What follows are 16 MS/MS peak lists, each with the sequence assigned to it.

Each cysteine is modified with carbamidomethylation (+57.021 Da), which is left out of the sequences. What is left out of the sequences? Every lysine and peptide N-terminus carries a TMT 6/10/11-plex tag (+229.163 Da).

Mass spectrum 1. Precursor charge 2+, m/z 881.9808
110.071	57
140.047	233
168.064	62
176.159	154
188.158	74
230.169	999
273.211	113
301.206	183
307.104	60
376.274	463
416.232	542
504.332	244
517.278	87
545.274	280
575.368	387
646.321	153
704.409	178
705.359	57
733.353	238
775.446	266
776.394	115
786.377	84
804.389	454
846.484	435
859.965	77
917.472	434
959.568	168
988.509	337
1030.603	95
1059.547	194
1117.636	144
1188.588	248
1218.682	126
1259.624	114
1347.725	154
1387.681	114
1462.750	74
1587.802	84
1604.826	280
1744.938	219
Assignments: [(376.274, "y(1) +K"), (504.332, "y(2) +Q"), (575.368, "y(3) +A"), (704.409, "y(4) +E"), (775.446, "y(5) +A"), (846.484, "y(6) +A"), (959.568, "y(7) +I"), (1030.603, "y(8) +A"), (1117.636, "y(9) +S"), (1218.682, "y(10) +T"), (1347.725, "y(11) +E"), (1462.750, "y(12) +D"), (301.206, "b(1) +A"), (416.232, "b(2) +D"), (545.274, "b(3) +E"), (646.321, "b(4) +T"), (733.353, "b(5) +S"), (804.389, "b(6) +A"), (917.472, "b(7) +I"), (988.509, "b(8) +A"), (1059.547, "b(9) +A"), (1188.588, "b(10) +E"), (1259.624, "b(11) +A"), (1387.681, "b(12) +Q"), (786.377, "b(6)-H2O"), (273.211, "a(1)"), (517.278, "a(3)"), (705.359, "a(5)"), (776.394, "a(6)"), (230.169, "tag ion")]
Suggested sequence: ADETSAIAAEAQK
Estimated probability: 99%
Mods: only the fixed ones
Formula: C69[13C]8H129N17[15N]2O27
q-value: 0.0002

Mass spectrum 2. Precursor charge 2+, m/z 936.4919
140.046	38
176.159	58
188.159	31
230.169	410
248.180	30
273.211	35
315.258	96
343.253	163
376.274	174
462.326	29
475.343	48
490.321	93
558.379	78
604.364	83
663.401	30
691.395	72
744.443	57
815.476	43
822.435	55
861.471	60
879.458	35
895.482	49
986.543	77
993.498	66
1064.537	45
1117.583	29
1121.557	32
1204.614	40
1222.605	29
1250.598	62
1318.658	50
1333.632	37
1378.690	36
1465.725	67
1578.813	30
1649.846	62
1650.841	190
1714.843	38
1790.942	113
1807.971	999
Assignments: [(376.274, "y(1) +K"), (475.343, "y(2) +V"), (343.253, "b(1) +L"), (490.321, "b(2) +F"), (604.364, "b(3) +N"), (691.395, "b(4) +S"), (822.435, "b(5) +M"), (879.458, "b(6) +G"), (993.498, "b(7) +N"), (1064.537, "b(8) +A"), (1121.557, "b(9) +G"), (1250.598, "b(10) +E"), (558.379, "y(3)-CH4SO"), (744.443, "y(5)-CH4SO"), (815.476, "y(6)-CH4SO"), (861.471, "y(6)-H2O"), (986.543, "y(8)-CH4SO"), (1117.583, "y(9)-CH4SO"), (1204.614, "y(10)-CH4SO"), (1318.658, "y(11)-CH4SO"), (1465.725, "y(12)-CH4SO"), (1333.632, "b(11)-CH4SO"), (315.258, "a(1)"), (462.326, "a(2)"), (663.401, "a(4)"), (1222.605, "a(10)"), (230.169, "tag ion")]
Suggested sequence: LFNSMGNAGEM[Oxidation]VK
Estimated probability: 99%
Mods: oxidation on M11
Formula: C75[13C]8H136N18[15N]2O24S2
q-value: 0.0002

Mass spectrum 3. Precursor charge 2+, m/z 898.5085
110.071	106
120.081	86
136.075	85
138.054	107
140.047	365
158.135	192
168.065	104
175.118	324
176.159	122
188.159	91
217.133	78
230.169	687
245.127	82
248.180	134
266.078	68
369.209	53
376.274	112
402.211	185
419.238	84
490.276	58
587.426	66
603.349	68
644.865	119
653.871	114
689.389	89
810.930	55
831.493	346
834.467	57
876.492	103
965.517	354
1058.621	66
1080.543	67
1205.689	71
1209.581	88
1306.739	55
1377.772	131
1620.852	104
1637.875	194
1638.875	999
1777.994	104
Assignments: [(175.118, "y(1) +R"), (419.238, "y(3) +PF"), (490.276, "y(4) +A"), (965.517, "y(8)"), (1080.543, "y(9) +D"), (1209.581, "y(10) +E"), (587.426, "b(1) +K"), (831.493, "b(3) +ED"), (1058.621, "b(5) +LN"), (1205.689, "b(6) +F"), (603.349, "b(6)(2+)"), (1306.739, "b(7) +T"), (653.871, "b(7)(2+)"), (1377.772, "b(8) +A"), (689.389, "b(8)(2+)"), (402.211, "y(3)-NH3"), (644.865, "b(7)-H2O(2+)"), (120.081, "imm. F"), (230.169, "tag ion")]
Suggested sequence: KEDLNFTAPFR
Estimated probability: 99%
Mods: only the fixed ones
Formula: C77[13C]8H132N18[15N]2O22
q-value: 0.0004

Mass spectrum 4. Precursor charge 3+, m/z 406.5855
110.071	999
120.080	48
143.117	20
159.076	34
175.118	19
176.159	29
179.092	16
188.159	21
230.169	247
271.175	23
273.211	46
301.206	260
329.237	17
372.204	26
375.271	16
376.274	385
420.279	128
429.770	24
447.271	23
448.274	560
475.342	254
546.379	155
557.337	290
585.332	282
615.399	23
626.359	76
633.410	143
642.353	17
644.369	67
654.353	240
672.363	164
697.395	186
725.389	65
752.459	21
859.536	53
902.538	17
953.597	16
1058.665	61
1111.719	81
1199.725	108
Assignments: [(376.274, "y(1) +K"), (475.342, "y(2) +V"), (546.379, "y(3) +A"), (633.410, "y(4) +S"), (301.206, "b(1) +A"), (448.274, "b(2) +F"), (585.332, "b(3) +H"), (672.363, "b(4) +S"), (372.204, "b(5)(2+) +A"), (615.399, "y(4)-H2O"), (752.459, "y(5)-H2O"), (654.353, "b(4)-H2O"), (725.389, "b(5)-H2O"), (273.211, "a(1)"), (420.279, "a(2)"), (557.337, "a(3)"), (644.369, "a(4)"), (159.076, "internal SA"), (110.071, "imm. H"), (120.080, "imm. F"), (230.169, "tag ion")]
Suggested sequence: AFHSAVK
Estimated probability: 99%
Mods: only the fixed ones
Formula: C51[13C]8H94N12[15N]2O13
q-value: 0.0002

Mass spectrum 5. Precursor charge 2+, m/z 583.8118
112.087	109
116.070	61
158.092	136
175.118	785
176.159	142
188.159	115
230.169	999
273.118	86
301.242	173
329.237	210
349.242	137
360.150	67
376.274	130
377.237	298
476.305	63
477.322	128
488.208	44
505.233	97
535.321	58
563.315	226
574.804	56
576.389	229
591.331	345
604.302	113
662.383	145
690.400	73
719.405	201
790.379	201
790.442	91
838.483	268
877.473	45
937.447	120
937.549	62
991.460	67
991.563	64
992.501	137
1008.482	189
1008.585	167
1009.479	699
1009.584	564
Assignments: [(175.118, "y(1) +R"), (505.233, "y(5)"), (604.302, "y(6) +V"), (790.379, "y(7) +W"), (377.237, "b(1) +F"), (563.315, "b(2) +W"), (662.383, "b(3) +V"), (719.405, "b(4) +G"), (790.442, "b(5) +A"), (877.473, "b(6) +S"), (992.501, "b(7) +D"), (158.092, "y(1)-NH3"), (273.118, "y(2)-NH3"), (360.150, "y(3)-NH3"), (488.208, "y(5)-NH3"), (349.242, "a(1)"), (535.321, "a(2)"), (574.804, "parent-H2O(2+)"), (112.087, "imm. R-NH3"), (230.169, "tag ion")]
Suggested sequence: FWVGASDR
Estimated probability: 99%
Mods: only the fixed ones
Formula: C51[13C]4H80N13[15N]O14
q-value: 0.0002

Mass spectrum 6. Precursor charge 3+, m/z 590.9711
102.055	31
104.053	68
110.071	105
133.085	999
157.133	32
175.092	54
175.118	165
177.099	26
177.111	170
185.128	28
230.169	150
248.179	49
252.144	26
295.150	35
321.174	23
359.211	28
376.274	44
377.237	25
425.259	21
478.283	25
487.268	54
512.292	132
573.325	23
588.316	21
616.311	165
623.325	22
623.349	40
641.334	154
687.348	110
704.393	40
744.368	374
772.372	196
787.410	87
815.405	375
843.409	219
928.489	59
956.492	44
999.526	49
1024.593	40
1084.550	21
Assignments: [(175.118, "y(1) +R"), (425.259, "y(3) +LH"), (512.292, "y(4) +S"), (641.334, "y(5) +E"), (321.174, "y(5)(2+)"), (772.372, "y(6) +M"), (843.409, "y(7) +A"), (956.492, "y(8) +L"), (1084.550, "y(10) +GA"), (359.211, "b(1) +E"), (487.268, "b(2) +Q"), (616.311, "b(3) +E"), (687.348, "b(4) +A"), (744.368, "b(5) +G"), (815.405, "b(6) +A"), (928.489, "b(7) +L"), (999.526, "b(8) +A"), (295.150, "y(2)-NH3"), (623.325, "y(5)-H2O"), (588.316, "a(3)"), (787.410, "a(6)"), (157.133, "internal AL-CO"), (185.128, "internal AL"), (102.055, "imm. E"), (104.053, "imm. M"), (110.071, "imm. H"), (230.169, "tag ion")]
Suggested sequence: EQEAGALAMESLHR
Estimated probability: 99%
Mods: only the fixed ones
Formula: C71[13C]4H124N21[15N]O25S
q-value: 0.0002

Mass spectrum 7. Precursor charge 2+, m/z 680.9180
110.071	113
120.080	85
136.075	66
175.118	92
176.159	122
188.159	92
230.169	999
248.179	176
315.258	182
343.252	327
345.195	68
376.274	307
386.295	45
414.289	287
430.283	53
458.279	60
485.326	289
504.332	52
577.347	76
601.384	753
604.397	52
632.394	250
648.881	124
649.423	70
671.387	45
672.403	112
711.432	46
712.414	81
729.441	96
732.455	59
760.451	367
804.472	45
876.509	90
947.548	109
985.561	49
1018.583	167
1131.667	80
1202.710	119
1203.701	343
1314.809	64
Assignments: [(376.274, "y(1) +K"), (504.332, "y(2) +Q"), (601.384, "y(3) +P"), (729.441, "y(4) +Q"), (876.509, "y(5) +F"), (947.548, "y(6) +A"), (1018.583, "y(7) +A"), (343.252, "b(1) +L"), (414.289, "b(2) +A"), (485.326, "b(3) +A"), (632.394, "b(4) +F"), (760.451, "b(5) +Q"), (985.561, "b(7) +PQ"), (711.432, "y(4)-H2O"), (712.414, "y(4)-NH3"), (315.258, "a(1)"), (386.295, "a(2)"), (604.397, "a(4)"), (732.455, "a(5)"), (672.403, "parent-NH3(2+)"), (120.080, "imm. F"), (230.169, "tag ion")]
Suggested sequence: LAAFQPQK
Estimated probability: 99%
Mods: only the fixed ones
Formula: C58[13C]8H107N13[15N]2O15
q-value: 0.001

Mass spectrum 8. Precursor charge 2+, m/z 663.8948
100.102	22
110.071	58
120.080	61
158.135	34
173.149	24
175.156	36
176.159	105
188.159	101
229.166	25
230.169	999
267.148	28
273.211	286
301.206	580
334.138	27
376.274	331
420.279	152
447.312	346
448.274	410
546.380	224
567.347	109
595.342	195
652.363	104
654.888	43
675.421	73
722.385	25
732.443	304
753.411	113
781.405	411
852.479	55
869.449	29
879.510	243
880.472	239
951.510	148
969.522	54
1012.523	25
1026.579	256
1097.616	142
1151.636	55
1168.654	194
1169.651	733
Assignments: [(376.274, "y(1) +K"), (447.312, "y(2) +A"), (546.380, "y(3) +V"), (675.421, "y(4) +E"), (732.443, "y(5) +G"), (879.510, "y(6) +F"), (1026.579, "y(7) +F"), (301.206, "b(1) +A"), (448.274, "b(2) +F"), (595.342, "b(3) +F"), (652.363, "b(4) +G"), (781.405, "b(5) +E"), (880.472, "b(6) +V"), (951.510, "b(7) +A"), (273.211, "a(1)"), (420.279, "a(2)"), (567.347, "a(3)"), (753.411, "a(5)"), (852.479, "a(6)"), (654.888, "parent-H2O(2+)"), (334.138, "internal FGE"), (120.080, "imm. F"), (230.169, "tag ion")]
Suggested sequence: AFFGEVAK
Estimated probability: 99%
Mods: only the fixed ones
Formula: C58[13C]8H101N11[15N]2O15
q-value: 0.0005

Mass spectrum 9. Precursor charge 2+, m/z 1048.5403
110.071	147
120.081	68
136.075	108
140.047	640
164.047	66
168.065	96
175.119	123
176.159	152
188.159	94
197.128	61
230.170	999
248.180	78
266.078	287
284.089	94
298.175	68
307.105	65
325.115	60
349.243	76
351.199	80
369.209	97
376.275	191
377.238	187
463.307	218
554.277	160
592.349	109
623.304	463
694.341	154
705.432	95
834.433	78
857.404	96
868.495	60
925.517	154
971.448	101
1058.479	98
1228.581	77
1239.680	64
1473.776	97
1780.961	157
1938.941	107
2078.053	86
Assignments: [(376.275, "y(1) +K"), (463.307, "y(2) +S"), (592.349, "y(3) +E"), (705.432, "y(4) +L"), (868.495, "y(5) +Y"), (925.517, "y(6) +G"), (1239.680, "y(9) +NSL"), (1473.776, "y(11) +AY"), (377.238, "b(1) +F"), (623.304, "b(3) +MD"), (694.341, "b(4) +A"), (857.404, "b(5) +Y"), (971.448, "b(6) +N"), (1058.479, "b(7) +S"), (1228.581, "b(9) +LG"), (349.243, "a(1)"), (120.081, "imm. F"), (136.075, "imm. Y"), (230.170, "tag ion")]
Suggested sequence: FMDAYNSLGYLESK
Estimated probability: 99%
Mods: only the fixed ones
Formula: C90[13C]8H148N18[15N]2O28S
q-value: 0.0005

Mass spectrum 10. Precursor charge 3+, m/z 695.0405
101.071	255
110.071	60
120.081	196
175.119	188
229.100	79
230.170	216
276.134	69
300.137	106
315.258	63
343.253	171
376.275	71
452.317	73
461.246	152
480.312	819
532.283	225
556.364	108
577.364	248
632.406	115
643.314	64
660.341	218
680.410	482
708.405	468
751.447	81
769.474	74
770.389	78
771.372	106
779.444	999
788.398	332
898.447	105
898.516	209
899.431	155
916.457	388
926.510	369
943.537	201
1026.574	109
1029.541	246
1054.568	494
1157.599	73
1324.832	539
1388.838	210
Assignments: [(175.119, "y(1) +R"), (461.246, "y(4) +ASQ"), (532.283, "y(5) +A"), (660.341, "y(6) +Q"), (788.398, "y(7) +Q"), (916.457, "y(8) +Q"), (1029.541, "y(9) +I"), (1157.599, "y(10) +Q"), (343.253, "b(1) +I"), (480.312, "b(2) +H"), (577.364, "b(3) +P"), (708.405, "b(4) +M"), (779.444, "b(5) +A"), (926.510, "b(6) +F"), (1054.568, "b(7) +Q"), (643.314, "y(6)-NH3"), (770.389, "y(7)-H2O"), (771.372, "y(7)-NH3"), (898.447, "y(8)-H2O"), (899.431, "y(8)-NH3"), (315.258, "a(1)"), (452.317, "a(2)"), (680.410, "a(4)"), (751.447, "a(5)"), (898.516, "a(6)"), (1026.574, "a(7)"), (229.100, "internal PM"), (276.134, "internal FQ"), (300.137, "internal PMA"), (101.071, "imm. Q"), (110.071, "imm. H"), (120.081, "imm. F"), (230.170, "tag ion")]
Suggested sequence: IHPMAFQIQQQAASQR
Estimated probability: 99%
Mods: only the fixed ones
Formula: C88[13C]4H148N27[15N]O25S
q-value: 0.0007

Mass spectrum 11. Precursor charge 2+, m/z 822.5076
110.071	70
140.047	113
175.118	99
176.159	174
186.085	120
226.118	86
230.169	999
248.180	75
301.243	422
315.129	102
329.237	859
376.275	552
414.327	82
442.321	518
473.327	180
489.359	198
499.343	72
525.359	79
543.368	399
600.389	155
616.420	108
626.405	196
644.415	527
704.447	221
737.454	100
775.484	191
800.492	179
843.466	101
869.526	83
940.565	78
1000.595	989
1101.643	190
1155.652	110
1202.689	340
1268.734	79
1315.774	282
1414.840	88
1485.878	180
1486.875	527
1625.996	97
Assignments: [(376.275, "y(1) +K"), (489.359, "y(2) +I"), (704.447, "y(4) +SQ"), (775.484, "y(5) +A"), (1000.595, "y(7) +PQ"), (1101.643, "y(8) +T"), (1202.689, "y(9) +T"), (1315.774, "y(10) +I"), (329.237, "b(1) +V"), (442.321, "b(2) +I"), (543.368, "b(3) +T"), (644.415, "b(4) +T"), (869.526, "b(6) +PQ"), (940.565, "b(7) +A"), (1155.652, "b(9) +SQ"), (1268.734, "b(10) +I"), (600.389, "y(3)-NH3"), (525.359, "b(3)-H2O"), (626.405, "b(4)-H2O"), (301.243, "a(1)"), (414.327, "a(2)"), (616.420, "a(4)"), (226.118, "internal PQ"), (230.169, "tag ion")]
Suggested sequence: VITTPQASQIK
Estimated probability: 99%
Mods: only the fixed ones
Formula: C68[13C]8H132N16[15N]2O21
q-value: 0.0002

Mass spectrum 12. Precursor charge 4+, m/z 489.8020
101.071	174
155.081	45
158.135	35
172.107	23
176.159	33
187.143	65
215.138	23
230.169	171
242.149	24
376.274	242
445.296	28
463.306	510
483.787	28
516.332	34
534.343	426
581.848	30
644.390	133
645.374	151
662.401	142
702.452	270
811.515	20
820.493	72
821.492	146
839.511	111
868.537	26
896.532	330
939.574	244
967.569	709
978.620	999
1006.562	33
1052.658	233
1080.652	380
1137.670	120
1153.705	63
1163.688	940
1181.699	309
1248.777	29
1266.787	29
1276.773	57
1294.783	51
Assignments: [(376.274, "y(1) +K"), (463.306, "y(2) +S"), (534.343, "y(3) +A"), (662.401, "y(4) +Q"), (702.452, "b(2) +KD"), (839.511, "b(3) +H"), (896.532, "b(4) +G"), (967.569, "b(5) +A"), (1080.652, "b(6) +I"), (1181.699, "b(7) +T"), (1294.783, "b(8) +I"), (445.296, "y(2)-H2O"), (516.332, "y(3)-H2O"), (644.390, "y(4)-H2O"), (645.374, "y(4)-NH3"), (821.492, "b(3)-H2O"), (1163.688, "b(7)-H2O"), (1276.773, "b(8)-H2O"), (811.515, "a(3)"), (868.537, "a(4)"), (939.574, "a(5)"), (1052.658, "a(6)"), (1153.705, "a(7)"), (1266.787, "a(8)"), (187.143, "internal IT-CO"), (215.138, "internal IT"), (242.149, "internal IQ"), (101.071, "imm. Q"), (230.169, "tag ion")]
Suggested sequence: KDHGAITIQASK
Estimated probability: 99%
Mods: only the fixed ones
Formula: C78[13C]12H153N20[15N]3O24
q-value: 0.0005

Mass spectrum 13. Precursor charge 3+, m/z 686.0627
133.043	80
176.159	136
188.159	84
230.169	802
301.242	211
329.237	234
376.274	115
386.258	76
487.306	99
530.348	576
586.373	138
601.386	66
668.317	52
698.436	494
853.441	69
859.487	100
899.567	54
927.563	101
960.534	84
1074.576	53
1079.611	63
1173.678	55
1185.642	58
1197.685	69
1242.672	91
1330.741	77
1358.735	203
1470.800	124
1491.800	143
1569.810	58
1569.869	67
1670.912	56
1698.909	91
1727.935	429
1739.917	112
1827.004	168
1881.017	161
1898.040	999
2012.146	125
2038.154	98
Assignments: [(376.274, "y(1) +K"), (530.348, "y(3) +PG"), (601.386, "y(4) +A"), (698.436, "y(5) +P"), (1197.685, "y(9)"), (1470.800, "y(11) +CL"), (1569.869, "y(12) +V"), (1670.912, "y(13) +T"), (1727.935, "y(14) +G"), (329.237, "b(1) +V"), (386.258, "b(2) +G"), (487.306, "b(3) +T"), (586.373, "b(4) +V"), (859.487, "b(6) +CL"), (960.534, "b(7) +T"), (1074.576, "b(8) +N"), (1358.735, "b(10) +QR"), (1079.611, "y(8)-NH3"), (301.242, "a(1)"), (1330.741, "a(10)"), (133.043, "imm. C(cam)"), (230.169, "tag ion")]
Suggested sequence: VGTVCLTNQRPAPGK
Estimated probability: 99%
Mods: only the fixed ones
Formula: C83[13C]8H156N24[15N]2O25S
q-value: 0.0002

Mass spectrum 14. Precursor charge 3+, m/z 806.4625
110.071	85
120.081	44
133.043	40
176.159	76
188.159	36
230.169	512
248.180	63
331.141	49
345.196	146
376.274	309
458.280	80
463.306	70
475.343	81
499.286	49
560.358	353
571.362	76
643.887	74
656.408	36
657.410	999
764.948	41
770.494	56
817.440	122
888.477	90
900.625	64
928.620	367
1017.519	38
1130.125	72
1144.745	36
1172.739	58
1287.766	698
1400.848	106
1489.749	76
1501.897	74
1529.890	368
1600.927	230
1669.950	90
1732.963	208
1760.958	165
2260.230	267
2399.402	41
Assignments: [(376.274, "y(1) +K"), (463.306, "y(2) +S"), (560.358, "y(3) +P"), (657.410, "y(4) +P"), (817.440, "y(5) +C"), (888.477, "y(6) +A"), (1017.519, "y(7) +E"), (1489.749, "y(11)"), (345.196, "b(1) +D"), (458.280, "b(2) +I"), (571.362, "b(3) +L"), (928.620, "b(4) +K"), (1172.739, "b(6) +PF"), (1287.766, "b(7) +D"), (1400.848, "b(8) +L"), (1529.890, "b(9) +E"), (1600.927, "b(10) +A"), (1760.958, "b(11) +C"), (900.625, "a(4)"), (1144.745, "a(6)"), (1501.897, "a(9)"), (1732.963, "a(11)"), (120.081, "imm. F"), (133.043, "imm. C(cam)"), (230.169, "tag ion")]
Suggested sequence: DILKPFDLEACPPSK
Estimated probability: 99%
Mods: only the fixed ones
Formula: C102[13C]12H184N21[15N]3O30S
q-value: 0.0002

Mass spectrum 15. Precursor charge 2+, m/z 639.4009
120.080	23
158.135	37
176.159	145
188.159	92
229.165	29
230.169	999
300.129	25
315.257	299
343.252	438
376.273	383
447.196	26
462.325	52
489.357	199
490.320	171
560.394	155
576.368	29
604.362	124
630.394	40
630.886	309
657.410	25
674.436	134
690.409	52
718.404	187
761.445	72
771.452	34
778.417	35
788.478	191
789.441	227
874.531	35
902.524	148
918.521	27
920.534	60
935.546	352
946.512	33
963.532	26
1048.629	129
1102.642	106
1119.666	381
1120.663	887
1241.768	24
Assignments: [(376.273, "y(1) +K"), (489.357, "y(2) +L"), (560.394, "y(3) +A"), (674.436, "y(4) +N"), (788.478, "y(5) +N"), (935.546, "y(6) +F"), (343.252, "b(1) +L"), (490.320, "b(2) +F"), (604.362, "b(3) +N"), (718.404, "b(4) +N"), (789.441, "b(5) +A"), (902.524, "b(6) +L"), (657.410, "y(4)-NH3"), (771.452, "y(5)-NH3"), (918.521, "y(6)-NH3"), (315.257, "a(1)"), (462.325, "a(2)"), (576.368, "a(3)"), (690.409, "a(4)"), (761.445, "a(5)"), (874.531, "a(6)"), (630.394, "parent-H2O(2+)"), (630.886, "parent-NH3(2+)"), (300.129, "internal NNA"), (447.196, "internal FNNA"), (120.080, "imm. F"), (230.169, "tag ion")]
Suggested sequence: LFNNALK
Estimated probability: 99%
Mods: only the fixed ones
Formula: C54[13C]8H102N12[15N]2O14
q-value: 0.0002

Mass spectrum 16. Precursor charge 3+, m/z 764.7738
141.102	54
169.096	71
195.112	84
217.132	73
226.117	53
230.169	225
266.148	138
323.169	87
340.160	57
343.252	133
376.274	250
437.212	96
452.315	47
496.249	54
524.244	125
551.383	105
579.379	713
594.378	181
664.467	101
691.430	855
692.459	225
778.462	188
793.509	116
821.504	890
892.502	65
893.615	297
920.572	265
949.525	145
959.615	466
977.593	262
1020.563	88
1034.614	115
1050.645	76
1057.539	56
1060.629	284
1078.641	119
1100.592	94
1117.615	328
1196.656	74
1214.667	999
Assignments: [(376.274, "y(1) +K"), (594.378, "y(3) +FA"), (691.430, "y(4) +P"), (778.462, "y(5) +S"), (892.502, "y(6) +N"), (949.525, "y(7) +G"), (1020.563, "y(8) +A"), (1117.615, "y(9) +P"), (1214.667, "y(10) +P"), (343.252, "b(1) +L"), (579.379, "b(3) +HV"), (692.459, "b(4) +I"), (821.504, "b(5) +E"), (920.572, "b(6) +V"), (977.593, "b(7) +G"), (1078.641, "b(8) +T"), (1100.592, "y(9)-NH3"), (1196.656, "y(10)-H2O"), (1060.629, "b(8)-H2O"), (452.315, "a(2)"), (551.383, "a(3)"), (664.467, "a(4)"), (793.509, "a(5)"), (1050.645, "a(8)"), (141.102, "internal PA-CO"), (169.096, "internal PA"), (195.112, "internal PP"), (226.117, "internal PAG"), (266.148, "internal PPA"), (323.169, "internal PPAG"), (340.160, "internal PAGN"), (437.212, "internal PPAGN"), (524.244, "internal PPAGNS"), (230.169, "tag ion")]
Suggested sequence: LHVIEVGTPPAGNSPFAK
Estimated probability: 99%
Mods: only the fixed ones
Formula: C100[13C]8H172N24[15N]2O28
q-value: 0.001

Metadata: Species of origin: Nematostella vectensis. Protease for the digest: trypsin. Acquisition was done on Q Exactive.